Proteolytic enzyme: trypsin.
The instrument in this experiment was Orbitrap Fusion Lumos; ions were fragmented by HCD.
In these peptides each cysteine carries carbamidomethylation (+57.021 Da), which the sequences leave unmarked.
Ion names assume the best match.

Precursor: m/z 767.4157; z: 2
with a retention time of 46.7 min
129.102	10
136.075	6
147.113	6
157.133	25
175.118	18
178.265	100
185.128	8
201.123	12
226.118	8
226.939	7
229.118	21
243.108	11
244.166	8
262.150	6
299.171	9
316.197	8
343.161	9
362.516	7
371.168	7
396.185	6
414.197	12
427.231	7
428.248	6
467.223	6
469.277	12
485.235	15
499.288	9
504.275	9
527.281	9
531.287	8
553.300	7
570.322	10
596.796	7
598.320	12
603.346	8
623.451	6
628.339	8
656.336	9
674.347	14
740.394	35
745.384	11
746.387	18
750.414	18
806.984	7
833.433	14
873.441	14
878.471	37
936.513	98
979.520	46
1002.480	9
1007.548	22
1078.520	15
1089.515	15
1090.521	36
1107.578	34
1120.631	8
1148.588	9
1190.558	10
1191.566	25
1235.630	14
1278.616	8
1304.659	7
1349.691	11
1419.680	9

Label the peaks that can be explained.
147.113 -> y1; 244.166 -> y2; 469.277 -> y4; 740.394 -> y7; 936.513 -> y9; 1007.548 -> y10; 504.275 -> y10 2+; 1120.631 -> y11; 1349.691 -> y14; 185.128 -> b2; 299.171 -> b4; 414.197 -> b5; 527.281 -> b6; 598.320 -> b7; 129.102 -> y1-H2O; 396.185 -> b5-H2O; 157.133 -> a2; 499.288 -> a6; 570.322 -> a7; 343.161 -> int(LGGD)

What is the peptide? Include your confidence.
ALGGDLAPVPSSPQPK [near certain, 99%]